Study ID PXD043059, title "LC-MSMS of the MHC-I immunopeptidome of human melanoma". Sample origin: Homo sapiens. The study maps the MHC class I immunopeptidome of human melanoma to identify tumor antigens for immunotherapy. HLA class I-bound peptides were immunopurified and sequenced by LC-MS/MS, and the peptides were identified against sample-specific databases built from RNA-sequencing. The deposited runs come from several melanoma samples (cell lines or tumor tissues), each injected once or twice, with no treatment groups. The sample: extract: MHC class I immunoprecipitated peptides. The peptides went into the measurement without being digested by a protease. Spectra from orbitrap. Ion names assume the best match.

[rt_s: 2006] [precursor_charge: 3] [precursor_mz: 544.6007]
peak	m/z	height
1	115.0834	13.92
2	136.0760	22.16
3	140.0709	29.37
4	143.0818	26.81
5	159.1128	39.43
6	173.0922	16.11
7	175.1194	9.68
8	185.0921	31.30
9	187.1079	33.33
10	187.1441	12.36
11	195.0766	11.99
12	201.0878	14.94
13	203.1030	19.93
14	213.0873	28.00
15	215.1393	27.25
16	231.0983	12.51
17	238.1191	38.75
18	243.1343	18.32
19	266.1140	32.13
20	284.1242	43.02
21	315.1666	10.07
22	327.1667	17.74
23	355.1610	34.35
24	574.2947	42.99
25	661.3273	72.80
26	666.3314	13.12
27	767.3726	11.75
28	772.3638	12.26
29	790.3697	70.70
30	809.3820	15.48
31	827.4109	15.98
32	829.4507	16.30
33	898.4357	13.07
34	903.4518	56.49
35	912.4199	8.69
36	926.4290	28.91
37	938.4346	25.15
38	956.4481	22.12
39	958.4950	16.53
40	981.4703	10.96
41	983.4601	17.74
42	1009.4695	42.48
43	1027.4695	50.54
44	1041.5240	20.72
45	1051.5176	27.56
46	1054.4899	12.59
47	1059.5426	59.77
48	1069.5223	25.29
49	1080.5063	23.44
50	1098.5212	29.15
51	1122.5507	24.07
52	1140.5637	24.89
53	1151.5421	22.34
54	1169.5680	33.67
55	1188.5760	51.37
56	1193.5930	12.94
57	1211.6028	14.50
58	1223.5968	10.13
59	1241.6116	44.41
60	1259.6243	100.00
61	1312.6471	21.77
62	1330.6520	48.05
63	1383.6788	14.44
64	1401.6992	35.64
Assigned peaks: 829.4507 y7 | 958.4950 y8 +E | 1059.5426 y9 +T | 1188.5760 y10 +E | 1259.6243 y11 +A | 1330.6520 y12 +A | 1401.6992 y13 +A | 231.0983 b2 +ET | 215.1393 y2-H2O | 1041.5240 y9-H2O | 1241.6116 y11-H2O | 1312.6471 y12-H2O | 1383.6788 y13-H2O | 213.0873 b2-H2O | 284.1242 b3-H2O | 355.1610 b4-H2O | 203.1030 a2 | 315.1666 int. TAAA
Likeliest peptide: ETAAAETETRTHTLT
Assignment confidence: confident
Chemical formula: C66H110N20O28 | Theoretical neutral mass: 1630.7798 Da | Error: +0.3 ppm | Matched intensity: 34% | Cleavages seen: 7 of 14 | From protein: Neurosecretory protein VGF (VGF, O15240) | Position in protein: 179-193 | Species: Homo sapiens | Stretches of unproven order: E1-T2, T9-T15